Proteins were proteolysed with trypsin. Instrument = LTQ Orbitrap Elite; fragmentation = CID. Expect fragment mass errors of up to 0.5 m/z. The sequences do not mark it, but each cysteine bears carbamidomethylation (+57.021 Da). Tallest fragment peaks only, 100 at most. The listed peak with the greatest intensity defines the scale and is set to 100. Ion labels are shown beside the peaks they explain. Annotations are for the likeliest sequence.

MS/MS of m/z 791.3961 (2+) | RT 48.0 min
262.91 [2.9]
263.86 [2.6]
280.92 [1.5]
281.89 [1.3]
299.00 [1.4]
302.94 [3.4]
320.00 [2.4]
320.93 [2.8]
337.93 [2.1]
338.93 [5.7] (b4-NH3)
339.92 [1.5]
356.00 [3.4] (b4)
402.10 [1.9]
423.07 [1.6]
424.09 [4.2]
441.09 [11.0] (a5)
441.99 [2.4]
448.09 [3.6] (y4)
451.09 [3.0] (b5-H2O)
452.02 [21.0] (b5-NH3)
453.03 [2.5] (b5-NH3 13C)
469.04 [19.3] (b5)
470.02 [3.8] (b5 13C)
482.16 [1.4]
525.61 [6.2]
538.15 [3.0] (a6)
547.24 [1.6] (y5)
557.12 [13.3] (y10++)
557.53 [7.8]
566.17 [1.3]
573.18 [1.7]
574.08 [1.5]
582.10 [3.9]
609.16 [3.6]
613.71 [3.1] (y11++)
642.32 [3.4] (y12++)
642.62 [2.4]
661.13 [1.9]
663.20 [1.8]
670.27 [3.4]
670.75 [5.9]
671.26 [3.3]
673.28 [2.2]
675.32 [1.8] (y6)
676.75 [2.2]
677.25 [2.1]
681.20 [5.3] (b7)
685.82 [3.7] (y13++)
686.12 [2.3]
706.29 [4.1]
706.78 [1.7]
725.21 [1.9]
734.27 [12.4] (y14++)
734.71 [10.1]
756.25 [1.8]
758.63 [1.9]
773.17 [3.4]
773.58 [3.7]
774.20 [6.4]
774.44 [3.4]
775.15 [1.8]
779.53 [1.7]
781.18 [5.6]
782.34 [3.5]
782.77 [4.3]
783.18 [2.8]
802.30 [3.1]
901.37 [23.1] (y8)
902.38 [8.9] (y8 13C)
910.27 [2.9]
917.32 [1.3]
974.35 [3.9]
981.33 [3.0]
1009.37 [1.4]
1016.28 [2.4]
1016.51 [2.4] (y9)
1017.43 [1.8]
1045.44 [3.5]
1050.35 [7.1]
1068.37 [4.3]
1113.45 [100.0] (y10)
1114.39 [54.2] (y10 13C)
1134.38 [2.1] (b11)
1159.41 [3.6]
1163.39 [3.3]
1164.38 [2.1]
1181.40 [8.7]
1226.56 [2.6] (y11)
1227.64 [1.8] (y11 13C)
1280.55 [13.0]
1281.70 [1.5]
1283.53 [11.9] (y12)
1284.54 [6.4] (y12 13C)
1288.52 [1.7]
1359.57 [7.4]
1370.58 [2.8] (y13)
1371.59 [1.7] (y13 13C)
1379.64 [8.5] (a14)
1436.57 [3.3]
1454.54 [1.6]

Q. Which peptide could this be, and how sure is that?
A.
1. NPSGLPDPEQVTTAR: secure

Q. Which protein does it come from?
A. Peptidase M15 (A4A59_27450, A0A154ICT1, Rhizobium leguminosarum), residues 154 to 168 (not unique: other genes encoding it, 15).